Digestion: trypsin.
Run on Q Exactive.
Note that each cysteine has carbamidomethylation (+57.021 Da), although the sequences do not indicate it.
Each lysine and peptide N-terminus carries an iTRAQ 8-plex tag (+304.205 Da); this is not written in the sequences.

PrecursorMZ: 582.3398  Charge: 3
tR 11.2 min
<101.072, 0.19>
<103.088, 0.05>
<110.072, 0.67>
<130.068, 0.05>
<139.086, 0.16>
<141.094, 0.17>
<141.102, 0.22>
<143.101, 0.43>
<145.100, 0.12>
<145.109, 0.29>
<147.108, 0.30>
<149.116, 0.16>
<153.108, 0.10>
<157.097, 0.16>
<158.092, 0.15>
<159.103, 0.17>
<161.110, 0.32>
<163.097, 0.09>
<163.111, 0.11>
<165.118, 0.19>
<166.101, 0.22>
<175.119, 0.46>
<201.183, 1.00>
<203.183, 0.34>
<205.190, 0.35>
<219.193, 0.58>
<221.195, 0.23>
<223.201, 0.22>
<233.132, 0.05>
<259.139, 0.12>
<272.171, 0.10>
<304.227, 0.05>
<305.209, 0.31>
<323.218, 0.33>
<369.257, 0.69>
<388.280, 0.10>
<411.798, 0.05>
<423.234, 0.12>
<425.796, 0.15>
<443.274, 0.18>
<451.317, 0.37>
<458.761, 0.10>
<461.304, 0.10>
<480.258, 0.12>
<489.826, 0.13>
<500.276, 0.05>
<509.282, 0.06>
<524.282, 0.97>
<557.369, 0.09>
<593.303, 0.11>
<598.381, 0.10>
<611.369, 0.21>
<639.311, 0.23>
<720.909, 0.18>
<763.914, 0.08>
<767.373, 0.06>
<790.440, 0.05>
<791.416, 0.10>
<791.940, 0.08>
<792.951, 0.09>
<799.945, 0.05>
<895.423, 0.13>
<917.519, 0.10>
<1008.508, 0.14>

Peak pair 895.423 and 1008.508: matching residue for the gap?
Delta = 113.085; match: leucine or isoleucine (L/I) (residue mass 113.084).

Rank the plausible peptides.
KIQQN[Deamidated]TFTR (prob. 0.90)

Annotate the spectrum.
524.282  y4
369.257  b1^2
175.119  y1
639.311  y5
611.369  b5^2
101.072  imm Q
158.092  y1-NH3
425.796  b2^2
1008.508  y8
489.826  b3^2
895.423  y7
259.139  y2-NH3
423.234  y3
767.373  y6

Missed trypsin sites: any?
Cleavage was missed after K1, for a total of 1.

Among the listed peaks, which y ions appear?
y1, y3, y4, y5, y6, y7 and y8.

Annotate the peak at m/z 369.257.
The annotation at m/z 369.257 is b1^2, which stands for the first residue (K), charge 2+.